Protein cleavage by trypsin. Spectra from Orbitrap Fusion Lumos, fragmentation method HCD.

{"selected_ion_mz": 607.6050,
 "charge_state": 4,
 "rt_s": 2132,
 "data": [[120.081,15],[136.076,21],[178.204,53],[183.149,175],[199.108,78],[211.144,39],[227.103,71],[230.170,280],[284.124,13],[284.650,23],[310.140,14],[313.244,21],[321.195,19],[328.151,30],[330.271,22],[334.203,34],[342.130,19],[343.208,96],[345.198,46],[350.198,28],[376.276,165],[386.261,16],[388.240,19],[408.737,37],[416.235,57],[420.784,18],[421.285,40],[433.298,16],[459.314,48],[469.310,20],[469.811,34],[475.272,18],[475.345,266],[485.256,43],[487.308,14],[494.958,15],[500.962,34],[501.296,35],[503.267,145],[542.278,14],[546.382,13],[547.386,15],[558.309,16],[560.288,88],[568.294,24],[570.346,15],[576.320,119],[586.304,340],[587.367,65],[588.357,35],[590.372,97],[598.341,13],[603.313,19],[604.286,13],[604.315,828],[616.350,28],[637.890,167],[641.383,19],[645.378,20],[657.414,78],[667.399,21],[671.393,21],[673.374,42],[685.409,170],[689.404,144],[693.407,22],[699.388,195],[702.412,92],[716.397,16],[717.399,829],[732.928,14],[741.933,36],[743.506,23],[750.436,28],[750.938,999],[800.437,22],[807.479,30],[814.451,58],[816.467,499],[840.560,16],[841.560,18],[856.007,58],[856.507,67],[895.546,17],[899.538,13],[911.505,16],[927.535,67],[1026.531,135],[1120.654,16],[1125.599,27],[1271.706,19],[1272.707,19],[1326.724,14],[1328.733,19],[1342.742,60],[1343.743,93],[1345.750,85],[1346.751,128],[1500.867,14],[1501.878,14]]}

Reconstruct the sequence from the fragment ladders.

The precursor m/z of 607.6050 at charge 4+ translates to a neutral mass of 2426.391 Da.

Stepping through the y ions from the C-terminus, beginning from water plus a proton (19.018):
y1 376.276: +357.258 = K(+229.16)
y2 475.345: +99.069 = V
y3 590.372: +115.027 = D
y5 816.467: +226.095 = a gap that may be E + P (this step gives no order)
y? 1500.867: +684.400 = residues left unassigned
Remainder from the last y ion to MH+: 926.53 = residues left unassigned

b ladder, starting at 1.007 for a proton, read from the N-terminus:
b1 345.198: +344.191 = D with the terminal +229.16
b2 416.235: +71.037 = A
b3 503.267: +87.032 = S
b4 604.315: +101.048 = T
b5 717.399: +113.084 = L/I
b6 814.451: +97.052 = P
b7 927.535: +113.084 = L/I

What the steps support is (+229.16)-DASTLPL<gap 684.400><gap 226.095>DVK(+229.16); they leave the rest open. L stands for leucine or isoleucine, which have the same mass.

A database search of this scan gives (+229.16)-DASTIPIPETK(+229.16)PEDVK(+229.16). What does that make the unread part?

Gap 684.400 -> PETK(+229.16) (684.401)
Gap 226.095 -> PE (226.095)
Whole peptide: calculated 2426.388 Da, measured 2426.391.

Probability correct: 0.99
Ion assignments: 376.276 [y1]; 475.345 [y2]; 590.372 [y3]; 816.467 [y5]; 408.737 [y5(2+)]; 587.367 [y6(2+)]; 637.890 [y7(2+)]; 702.412 [y8(2+)]; 1500.867 [y9]; 750.938 [y9(2+)]; 500.962 [y9(3+)]; 807.479 [y10(2+)]; 856.007 [y11(2+)]; 671.393 [y14(3+)]; 345.198 [b1]; 416.235 [b2]; 503.267 [b3]; 604.315 [b4]; 717.399 [b5]; 814.451 [b6]; 927.535 [b7]; 693.407 [y8-H2O(2+)]; 741.933 [y9-H2O(2+)]; 485.256 [b3-H2O]; 586.304 [b4-H2O]; 699.388 [b5-H2O]; 388.240 [a2]; 475.272 [a3]; 576.320 [a4]; 689.404 [a5]; 899.538 [a7]; 183.149 [int IP-CO]; 199.108 [int PE-CO]; 211.144 [int IP]; 227.103 [int PE]; 310.140 [int PET-H2O]; 328.151 [int PET]; 342.130 [int PED]; 421.285 [int IPIP]; 459.314 [int TK(+229.16)]; 570.346 [int ETK(+229.16)-H2O]; 588.357 [int ETK(+229.16)]; 685.409 [int PETK(+229.16)]; 895.546 [int PIPETK(+229.16)]; 911.505 [int PETK(+229.16)PE]; 230.170 [whole tag]; 501.296 [y9(3+) M+1]; 856.507 [y11(2+) M+1]; 1501.878 [y9 M+1]